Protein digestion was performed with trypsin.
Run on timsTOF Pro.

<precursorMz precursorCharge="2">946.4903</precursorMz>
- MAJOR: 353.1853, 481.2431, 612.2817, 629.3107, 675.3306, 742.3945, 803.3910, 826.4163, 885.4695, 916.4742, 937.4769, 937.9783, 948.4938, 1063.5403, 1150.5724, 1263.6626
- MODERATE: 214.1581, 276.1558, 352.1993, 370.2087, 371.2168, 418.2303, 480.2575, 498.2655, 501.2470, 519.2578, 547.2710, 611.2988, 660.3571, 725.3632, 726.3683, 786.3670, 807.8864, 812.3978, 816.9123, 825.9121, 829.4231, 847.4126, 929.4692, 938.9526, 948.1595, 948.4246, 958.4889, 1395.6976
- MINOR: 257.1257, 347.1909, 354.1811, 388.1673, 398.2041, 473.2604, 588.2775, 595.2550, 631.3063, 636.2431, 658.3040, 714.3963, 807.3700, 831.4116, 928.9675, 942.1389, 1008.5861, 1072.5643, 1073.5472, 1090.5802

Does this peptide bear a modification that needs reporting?
None to report.

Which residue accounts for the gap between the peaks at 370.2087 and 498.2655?
The two peaks differ by 128.0568; this matches glutamine (Q), residue mass 128.0586.

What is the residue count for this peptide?
It has 16 residues.

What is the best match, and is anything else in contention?
#1 QIQQMISFIQQEAAEK, 99%

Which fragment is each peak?
| m/z | ion |
|---|---|
| 937.9783 | p-NH3++ |
| 1150.5724 | y10+ |
| 612.2817 | b5-NH3+ |
| 937.4769 | p-H2O++ |
| 629.3107 | b5+ |
| 803.3910 | y7+ |
| 742.3945 | b6+ |
| 916.4742 | y8+ |
| 481.2431 | b4-NH3+ |
| 675.3306 | y6+ |
| 1063.5403 | y9+ |
| 1263.6626 | y11+ |
| 826.4163 | y14++ iso1 |
| 353.1853 | b3-NH3+ |
| 498.2655 | b4+ |
| 829.4231 | b7+ |
| 370.2087 | b3+ |
| 816.9123 | y14-H2O++ |
| 547.2710 | y5+ |
| 725.3632 | b6-NH3+ |
| 825.9121 | y14++ |
| 418.2303 | y4+ |
| 352.1993 | b3-H2O+ |
| 786.3670 | y7-NH3+ |
| 812.3978 | b7-NH3+ |
| 958.4889 | b8-H2O+ |
| 214.1581 | a2+ |
| 611.2988 | b5-H2O+ |
| 501.2470 | int. IQQM |
| 480.2575 | b4-H2O+ |
| 276.1558 | y2+ |
| 347.1909 | y3+ |
| 257.1257 | int. QQ |
| 714.3963 | a6+ |
| 388.1673 | int. QQM |
| 658.3040 | y6-NH3+ |

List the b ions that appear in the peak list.
b3, b4, b5, b6 and b7.

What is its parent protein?
V-type proton ATPase subunit E (XAT740_LOCUS41783, A0A815VHY7, Adineta ricciae), residues 11 to 26 (not unique: other genes encoding it, 7).